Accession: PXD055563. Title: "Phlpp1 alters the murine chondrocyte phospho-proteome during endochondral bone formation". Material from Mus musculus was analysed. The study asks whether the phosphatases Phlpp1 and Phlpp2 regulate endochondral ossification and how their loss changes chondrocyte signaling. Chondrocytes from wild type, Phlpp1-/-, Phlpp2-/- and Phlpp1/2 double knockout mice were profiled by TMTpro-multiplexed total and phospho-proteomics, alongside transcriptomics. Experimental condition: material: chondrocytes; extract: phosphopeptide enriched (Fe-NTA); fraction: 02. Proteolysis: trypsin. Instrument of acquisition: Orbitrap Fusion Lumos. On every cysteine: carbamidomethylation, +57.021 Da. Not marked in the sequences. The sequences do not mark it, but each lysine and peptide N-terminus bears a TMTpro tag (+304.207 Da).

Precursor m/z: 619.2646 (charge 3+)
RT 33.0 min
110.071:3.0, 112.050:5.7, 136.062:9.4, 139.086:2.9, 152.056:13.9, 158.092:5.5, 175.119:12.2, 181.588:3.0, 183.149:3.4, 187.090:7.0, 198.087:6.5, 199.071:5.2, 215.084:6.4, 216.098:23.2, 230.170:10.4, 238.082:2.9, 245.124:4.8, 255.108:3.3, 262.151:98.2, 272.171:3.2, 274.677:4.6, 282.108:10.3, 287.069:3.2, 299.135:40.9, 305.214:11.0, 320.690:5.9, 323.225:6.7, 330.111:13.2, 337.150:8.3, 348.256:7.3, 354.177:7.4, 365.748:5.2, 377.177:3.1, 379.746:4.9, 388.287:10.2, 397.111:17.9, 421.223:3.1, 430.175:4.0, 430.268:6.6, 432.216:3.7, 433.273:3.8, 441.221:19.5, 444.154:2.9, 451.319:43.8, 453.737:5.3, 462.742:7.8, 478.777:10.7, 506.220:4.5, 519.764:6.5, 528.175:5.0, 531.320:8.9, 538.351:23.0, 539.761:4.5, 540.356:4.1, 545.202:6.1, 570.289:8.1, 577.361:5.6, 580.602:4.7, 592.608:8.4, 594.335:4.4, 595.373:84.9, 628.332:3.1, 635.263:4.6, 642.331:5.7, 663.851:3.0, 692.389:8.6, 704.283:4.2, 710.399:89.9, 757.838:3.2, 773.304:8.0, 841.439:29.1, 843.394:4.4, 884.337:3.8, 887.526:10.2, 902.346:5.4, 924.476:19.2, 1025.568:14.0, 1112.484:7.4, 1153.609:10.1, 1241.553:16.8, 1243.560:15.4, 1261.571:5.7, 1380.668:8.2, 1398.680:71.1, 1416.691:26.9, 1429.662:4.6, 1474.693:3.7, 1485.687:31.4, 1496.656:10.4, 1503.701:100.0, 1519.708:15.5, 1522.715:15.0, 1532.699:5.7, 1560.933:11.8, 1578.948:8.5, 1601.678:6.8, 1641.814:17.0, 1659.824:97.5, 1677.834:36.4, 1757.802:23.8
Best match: SRPIES(ph)S(ph)EEDSR
P(correct): 90%
Chemical formula: C62[13C]7H117N19[15N]2O34P2
Theoretical neutral mass: 1854.7723 Da
Explained intensity: 14%
Bond coverage: 8 of 11
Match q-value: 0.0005
Protein match: Bromodomain and WD repeat-containing protein 1 (Brwd1, Q921C3)
Neutral mass: 1854.772 Da
Stretches of unproven order: S1-R2, P3-I4
Peaks accounted for: y1-NH3 at 158.09; y1 at 175.12; y2-NH3 at 245.12; y2 at 262.15; b2(2+) at 274.68; cleaved tag at 305.21; y3 at 377.18; b4(2+) at 379.75; b6-H3PO4(2+) at 478.78; y4 at 506.22; b2-NH3 at 531.32; y5 at 635.26; y6-H3PO4 at 704.28; b5 at 887.53; b10-H3PO4 at 1496.66